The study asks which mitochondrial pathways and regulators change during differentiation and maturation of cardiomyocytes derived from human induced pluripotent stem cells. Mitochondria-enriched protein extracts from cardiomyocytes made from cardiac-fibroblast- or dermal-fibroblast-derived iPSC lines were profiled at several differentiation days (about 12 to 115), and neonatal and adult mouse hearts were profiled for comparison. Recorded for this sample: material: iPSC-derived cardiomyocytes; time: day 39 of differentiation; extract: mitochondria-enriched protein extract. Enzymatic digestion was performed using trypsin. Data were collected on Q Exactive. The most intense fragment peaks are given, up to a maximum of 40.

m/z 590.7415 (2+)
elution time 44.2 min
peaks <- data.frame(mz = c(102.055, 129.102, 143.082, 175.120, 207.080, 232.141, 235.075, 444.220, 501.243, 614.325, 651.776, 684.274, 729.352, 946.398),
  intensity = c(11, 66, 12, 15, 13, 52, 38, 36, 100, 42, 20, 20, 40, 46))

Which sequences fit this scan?
1. M[Oxidation]SGC[Carbamidomethyl]DLGPDGR | 0.99

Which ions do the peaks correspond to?
175.120: y1 +R; 232.141: y2 +G; 444.220: y4 +PD; 501.243: y5 +G; 614.325: y6 +L; 729.352: y7 +D; 946.398: y9 +GC[Carbamidomethyl]; 235.075: b2 +M[Oxidation]S; 207.080: a2

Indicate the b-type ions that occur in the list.
b2.

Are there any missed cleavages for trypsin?
None present.